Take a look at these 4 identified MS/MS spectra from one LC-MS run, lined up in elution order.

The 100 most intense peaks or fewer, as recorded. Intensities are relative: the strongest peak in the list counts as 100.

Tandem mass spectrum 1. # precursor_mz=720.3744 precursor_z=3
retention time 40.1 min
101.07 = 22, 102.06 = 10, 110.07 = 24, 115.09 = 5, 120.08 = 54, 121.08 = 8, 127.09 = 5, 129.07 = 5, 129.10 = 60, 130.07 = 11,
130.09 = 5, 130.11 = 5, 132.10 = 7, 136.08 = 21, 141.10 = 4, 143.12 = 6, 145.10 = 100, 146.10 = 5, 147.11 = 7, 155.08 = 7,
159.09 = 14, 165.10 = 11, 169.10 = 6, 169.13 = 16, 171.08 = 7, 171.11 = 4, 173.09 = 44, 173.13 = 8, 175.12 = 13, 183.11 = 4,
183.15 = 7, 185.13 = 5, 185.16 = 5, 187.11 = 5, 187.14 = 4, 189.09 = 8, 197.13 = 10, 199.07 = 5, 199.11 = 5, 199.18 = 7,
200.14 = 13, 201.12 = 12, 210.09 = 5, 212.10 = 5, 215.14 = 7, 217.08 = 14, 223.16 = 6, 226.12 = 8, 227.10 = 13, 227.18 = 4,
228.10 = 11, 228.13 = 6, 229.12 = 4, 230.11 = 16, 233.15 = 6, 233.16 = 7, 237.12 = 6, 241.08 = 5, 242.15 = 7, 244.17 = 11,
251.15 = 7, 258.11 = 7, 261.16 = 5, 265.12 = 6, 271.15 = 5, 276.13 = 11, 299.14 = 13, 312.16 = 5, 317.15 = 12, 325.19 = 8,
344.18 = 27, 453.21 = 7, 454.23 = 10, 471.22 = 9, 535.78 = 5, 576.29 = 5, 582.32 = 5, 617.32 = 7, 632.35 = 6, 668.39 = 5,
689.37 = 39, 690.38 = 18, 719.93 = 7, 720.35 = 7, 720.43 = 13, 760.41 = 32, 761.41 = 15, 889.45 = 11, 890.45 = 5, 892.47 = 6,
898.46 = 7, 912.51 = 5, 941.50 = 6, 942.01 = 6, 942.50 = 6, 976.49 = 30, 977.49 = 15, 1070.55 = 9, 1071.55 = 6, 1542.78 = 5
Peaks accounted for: 132.10 -> y1, 233.15 -> y2, 632.35 -> y5, 689.37 -> y6, 760.41 -> y7, 889.45 -> y8, 976.49 -> y9, 1542.78 -> y14, 173.09 -> b2, 230.11 -> b3, 317.15 -> b4, 617.32 -> b7, 941.50 -> b10, 1070.55 -> b11, 535.78 -> b11²⁺, 215.14 -> y2-H2O, 155.08 -> b2-H2O, 212.10 -> b3-H2O, 299.14 -> b4-H2O, 471.22 -> b6-H2O, 145.10 -> a2, 258.11 -> internal-EAG, 271.15 -> internal-GGR, 325.19 -> internal-PVQ, 454.23 -> internal-PVQE, 101.07 -> imm. Q, 102.06 -> imm. E, 159.09 -> imm. W, 146.10 -> a2 isotope, 690.38 -> y6 isotope, 761.41 -> y7 isotope, 890.45 -> y8 isotope, 942.50 -> b10 isotope, 977.49 -> y9 isotope, 1071.55 -> b11 isotope
Peptide candidates:
1. TAGSTAKPVQEISEAGGRWTI: 0.99

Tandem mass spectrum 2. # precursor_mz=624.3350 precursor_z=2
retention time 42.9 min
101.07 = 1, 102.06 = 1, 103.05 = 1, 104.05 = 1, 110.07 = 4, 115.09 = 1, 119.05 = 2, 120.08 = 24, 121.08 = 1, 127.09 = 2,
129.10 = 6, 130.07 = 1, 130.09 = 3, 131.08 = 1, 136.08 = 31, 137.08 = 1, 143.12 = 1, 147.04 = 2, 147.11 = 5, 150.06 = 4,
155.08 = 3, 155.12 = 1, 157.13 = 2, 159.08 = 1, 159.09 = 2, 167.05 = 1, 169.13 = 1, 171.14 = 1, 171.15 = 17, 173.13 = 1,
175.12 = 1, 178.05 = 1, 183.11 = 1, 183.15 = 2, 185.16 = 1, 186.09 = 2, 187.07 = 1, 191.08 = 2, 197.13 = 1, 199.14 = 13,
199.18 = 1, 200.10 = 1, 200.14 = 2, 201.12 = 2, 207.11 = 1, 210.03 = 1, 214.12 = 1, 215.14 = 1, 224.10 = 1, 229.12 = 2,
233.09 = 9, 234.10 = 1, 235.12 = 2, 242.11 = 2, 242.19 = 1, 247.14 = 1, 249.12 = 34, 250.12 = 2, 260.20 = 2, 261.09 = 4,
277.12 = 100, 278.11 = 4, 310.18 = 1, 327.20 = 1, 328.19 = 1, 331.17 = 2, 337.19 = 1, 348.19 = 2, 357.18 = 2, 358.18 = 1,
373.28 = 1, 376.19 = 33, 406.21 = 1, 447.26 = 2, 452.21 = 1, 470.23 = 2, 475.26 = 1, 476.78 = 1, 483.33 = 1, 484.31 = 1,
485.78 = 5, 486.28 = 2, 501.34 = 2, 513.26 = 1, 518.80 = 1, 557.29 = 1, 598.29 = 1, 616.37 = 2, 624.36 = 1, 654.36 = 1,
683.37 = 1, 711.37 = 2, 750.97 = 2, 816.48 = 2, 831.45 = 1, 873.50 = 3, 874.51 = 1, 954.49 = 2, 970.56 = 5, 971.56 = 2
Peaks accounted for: 147.11 -> y1, 260.20 -> y2, 373.28 -> y3, 501.34 -> y4, 616.37 -> y5, 816.48 -> y7, 873.50 -> y8, 970.56 -> y9, 485.78 -> y9²⁺, 278.11 -> b2, 129.10 -> y1-H2O, 130.09 -> y1-NH3, 242.19 -> y2-H2O, 483.33 -> y4-H2O, 484.31 -> y4-NH3, 476.78 -> y9-H2O²⁺, 261.09 -> b2-NH3, 250.12 -> a2, 101.07 -> imm. Q, 136.08 -> imm. Y, 137.08 -> imm. Y isotope, 486.28 -> y9²⁺ isotope, 874.51 -> y8 isotope, 971.56 -> y9 isotope
Peptide candidates:
1. YNPGSLDQLLK: 0.98

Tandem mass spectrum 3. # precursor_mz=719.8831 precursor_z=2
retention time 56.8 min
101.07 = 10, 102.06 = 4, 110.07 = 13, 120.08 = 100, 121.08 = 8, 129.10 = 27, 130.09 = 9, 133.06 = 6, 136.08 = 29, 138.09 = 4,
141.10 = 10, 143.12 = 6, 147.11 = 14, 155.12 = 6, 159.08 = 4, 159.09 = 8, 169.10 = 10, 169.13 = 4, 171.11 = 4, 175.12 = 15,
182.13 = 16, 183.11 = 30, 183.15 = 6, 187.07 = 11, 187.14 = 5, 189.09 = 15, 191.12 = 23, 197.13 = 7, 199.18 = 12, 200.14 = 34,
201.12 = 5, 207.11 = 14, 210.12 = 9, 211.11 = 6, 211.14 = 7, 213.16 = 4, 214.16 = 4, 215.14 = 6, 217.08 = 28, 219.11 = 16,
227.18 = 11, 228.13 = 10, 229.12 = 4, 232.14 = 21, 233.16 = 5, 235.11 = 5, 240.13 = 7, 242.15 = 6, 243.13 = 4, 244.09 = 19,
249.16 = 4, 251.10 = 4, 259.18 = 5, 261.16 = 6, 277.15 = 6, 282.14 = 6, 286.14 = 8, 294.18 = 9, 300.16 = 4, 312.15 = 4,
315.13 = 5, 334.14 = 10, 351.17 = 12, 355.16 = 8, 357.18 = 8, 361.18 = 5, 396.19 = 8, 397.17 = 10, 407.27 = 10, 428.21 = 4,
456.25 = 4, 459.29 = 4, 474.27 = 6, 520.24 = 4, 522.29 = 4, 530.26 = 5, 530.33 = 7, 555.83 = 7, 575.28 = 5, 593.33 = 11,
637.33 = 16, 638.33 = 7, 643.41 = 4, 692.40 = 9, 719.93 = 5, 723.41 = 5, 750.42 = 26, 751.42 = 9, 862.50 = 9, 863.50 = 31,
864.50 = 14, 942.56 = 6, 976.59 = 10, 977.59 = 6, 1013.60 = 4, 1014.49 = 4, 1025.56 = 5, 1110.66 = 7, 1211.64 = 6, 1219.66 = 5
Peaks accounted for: 147.11 -> y1, 294.18 -> y2, 407.27 -> y3, 522.29 -> y4, 593.33 -> y5, 692.40 -> y6, 862.50 -> y8, 1025.56 -> y9, 1211.64 -> y11, 228.13 -> b2, 129.10 -> y1-H2O, 130.09 -> y1-NH3, 277.15 -> y2-NH3, 210.12 -> b2-H2O, 211.11 -> b2-NH3, 282.14 -> b3-NH3, 396.19 -> b4-H2O, 397.17 -> b4-NH3, 1014.49 -> b10-H2O, 101.07 -> a1, 200.14 -> a2, 286.14 -> internal-VAD, 300.16 -> internal-ADL, 120.08 -> imm. F, 136.08 -> imm. Y, 121.08 -> imm. F isotope
Peptide candidates:
1. QVADYGLVADLFK: 0.99

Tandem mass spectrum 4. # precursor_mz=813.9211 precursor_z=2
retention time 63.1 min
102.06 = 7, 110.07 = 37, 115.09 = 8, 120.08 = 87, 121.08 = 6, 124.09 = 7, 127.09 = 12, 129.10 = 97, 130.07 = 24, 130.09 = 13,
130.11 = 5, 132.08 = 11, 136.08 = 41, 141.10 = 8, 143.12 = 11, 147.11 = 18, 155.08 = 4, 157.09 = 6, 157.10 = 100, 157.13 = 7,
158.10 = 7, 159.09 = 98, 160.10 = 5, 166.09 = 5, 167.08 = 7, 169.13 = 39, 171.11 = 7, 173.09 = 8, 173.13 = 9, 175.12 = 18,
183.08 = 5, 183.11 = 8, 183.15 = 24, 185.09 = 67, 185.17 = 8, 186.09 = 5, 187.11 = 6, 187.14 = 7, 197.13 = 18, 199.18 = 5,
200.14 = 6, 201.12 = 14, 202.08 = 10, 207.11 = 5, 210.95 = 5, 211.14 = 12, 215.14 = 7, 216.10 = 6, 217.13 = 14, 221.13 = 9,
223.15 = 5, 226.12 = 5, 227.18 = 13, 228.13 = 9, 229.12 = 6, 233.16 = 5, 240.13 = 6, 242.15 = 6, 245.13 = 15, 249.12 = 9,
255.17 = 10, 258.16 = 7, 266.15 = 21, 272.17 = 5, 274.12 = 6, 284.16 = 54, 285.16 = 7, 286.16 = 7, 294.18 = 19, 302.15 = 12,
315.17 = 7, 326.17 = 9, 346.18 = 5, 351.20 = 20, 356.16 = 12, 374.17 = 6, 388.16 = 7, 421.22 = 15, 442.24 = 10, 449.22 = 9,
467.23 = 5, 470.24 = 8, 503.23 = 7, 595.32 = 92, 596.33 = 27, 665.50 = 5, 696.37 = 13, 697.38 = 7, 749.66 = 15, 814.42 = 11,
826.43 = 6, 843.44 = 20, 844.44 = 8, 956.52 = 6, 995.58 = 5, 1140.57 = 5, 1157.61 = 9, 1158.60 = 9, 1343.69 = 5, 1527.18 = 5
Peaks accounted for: 147.11 -> y1, 294.18 -> y2, 351.20 -> y3, 595.32 -> y5, 696.37 -> y6, 843.44 -> y7, 956.52 -> y8, 1157.61 -> y10, 1343.69 -> y11, 185.09 -> b2, 284.16 -> b3, 470.24 -> b4, 129.10 -> y1-H2O, 130.09 -> y1-NH3, 1140.57 -> y10-NH3, 167.08 -> b2-H2O, 266.15 -> b3-H2O, 157.10 -> a2, 442.24 -> a4, 169.13 -> internal-PV-CO, 197.13 -> internal-PV, 200.14 -> internal-NI-CO, 202.08 -> internal-SN, 217.13 -> internal-PF-CO, 221.13 -> internal-FT-CO, 228.13 -> internal-NI, 245.13 -> internal-PF, 249.12 -> internal-FT, 258.16 -> internal-VW-CO, 274.12 -> internal-WS, 286.16 -> internal-VW, 302.15 -> internal-PFG, 315.17 -> internal-SNI, 346.18 -> internal-FTP, 388.16 -> internal-WSN, 449.22 -> internal-PFGF, 120.08 -> imm. F, 159.09 -> imm. W, 121.08 -> imm. F isotope, 130.11 -> y1-H2O isotope, 158.10 -> a2 isotope, 160.10 -> imm. W isotope, 285.16 -> b3 isotope, 596.33 -> y5 isotope, 697.38 -> y6 isotope, 844.44 -> y7 isotope
Peptide candidates:
1. SPVWSNIFTPFGFK: 0.99

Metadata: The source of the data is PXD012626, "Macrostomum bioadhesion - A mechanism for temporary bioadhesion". Species sampled: Macrostomum lignano. Conditions of this sample: strain: DV1. Proteolytic enzyme: trypsin. Acquired on Q Exactive with HCD.